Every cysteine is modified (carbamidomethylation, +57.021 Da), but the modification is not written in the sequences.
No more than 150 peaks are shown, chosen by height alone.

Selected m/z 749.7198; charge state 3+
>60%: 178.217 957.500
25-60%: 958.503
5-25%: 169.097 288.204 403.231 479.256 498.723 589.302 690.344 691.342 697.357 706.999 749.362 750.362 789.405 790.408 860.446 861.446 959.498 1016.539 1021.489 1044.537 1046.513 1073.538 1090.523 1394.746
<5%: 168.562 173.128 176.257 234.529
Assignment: [Acetyl]-MNK[GG]LYIGNLSPAVTADDLR, probability 0.99
Calculated monoisotopic mass: 2246.1365 Da
Error: +0.5 ppm
Matched intensity: 55%
Bond coverage: 9 of 18
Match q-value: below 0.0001
From protein: Insulin-like growth factor 2 mRNA-binding protein 2 (IGF2BP2, Q9Y6M1)
Organism: Homo sapiens
Neutral mass: 2246.138 Da
Residues whose order the peaks leave open: M1-N8, A15-D16, L18-R19
Labelled peaks: 169.097 int. PA, 288.204 y2, 403.231 y3, 479.256 y9 2+, 589.302 y5, 690.344 y6, 691.342 y6 M+1, 789.405 y7, 790.408 y7 M+1, 860.446 y8, 861.446 y8 M+1, 957.500 y9, 958.503 y9 M+1, 959.498 y9 M+2, 1044.537 y10, 1090.523 b8

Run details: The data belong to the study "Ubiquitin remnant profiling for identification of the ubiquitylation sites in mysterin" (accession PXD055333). The biological source of the sample is Homo sapiens. Sample details: strain: HEK293T; material: cells; extract: K-ε-GG ubiquitin remnant peptide enrichment. Protease used: trypsin. Instrument: Orbitrap Fusion Lumos; fragmentation: HCD.